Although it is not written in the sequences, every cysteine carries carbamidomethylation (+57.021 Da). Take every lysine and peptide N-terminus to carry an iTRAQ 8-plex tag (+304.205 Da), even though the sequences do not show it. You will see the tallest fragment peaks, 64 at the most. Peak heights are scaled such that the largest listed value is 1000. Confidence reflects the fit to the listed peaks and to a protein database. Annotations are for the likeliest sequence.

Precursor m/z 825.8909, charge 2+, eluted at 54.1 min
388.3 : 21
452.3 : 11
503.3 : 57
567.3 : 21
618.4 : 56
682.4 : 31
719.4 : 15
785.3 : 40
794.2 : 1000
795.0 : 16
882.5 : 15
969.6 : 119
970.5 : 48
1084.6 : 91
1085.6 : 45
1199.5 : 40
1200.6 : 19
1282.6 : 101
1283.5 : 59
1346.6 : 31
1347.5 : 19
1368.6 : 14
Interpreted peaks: 719.4 = y6 | 882.5 = y7 | 969.6 = y8 | 1084.6 = y9 | 1199.5 = y10 | 452.3 = b1 | 567.3 = b2 | 682.4 = b3 | 1346.6 = b9-NH3 | 970.5 = y8 iso1 | 1085.6 = y9 iso1 | 1200.6 = y10 iso1 | 1347.5 = b9-NH3 iso1
ID: M(ox)DDSYCLSALR
Assignment confidence: 90%
Not ruled out: none in contention
PTMs: oxidation on M1; Chemical formula: C61[13C]7H111N18[15N]O24S2; Theoretical neutral mass: 1649.7696 Da; Precursor error: -1.4 ppm; Matched intensity: 27%; Cleavages seen: 5 of 10; Protein: Gse1 coiled-coil protein (Gse1, A0A8I6AG34); Measured neutral mass: 1649.767 Da

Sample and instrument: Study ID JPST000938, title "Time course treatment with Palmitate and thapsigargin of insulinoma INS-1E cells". The material is from Rattus rattus. Sample details: material: INS-1E insulinoma cells; strain: INS-1E. The peptides come from proteins digested with trypsin. Which instrument and fragmentation? LTQ Orbitrap Velos and CID. Fragments were measured at unit resolution, so match them within 0.5 m/z.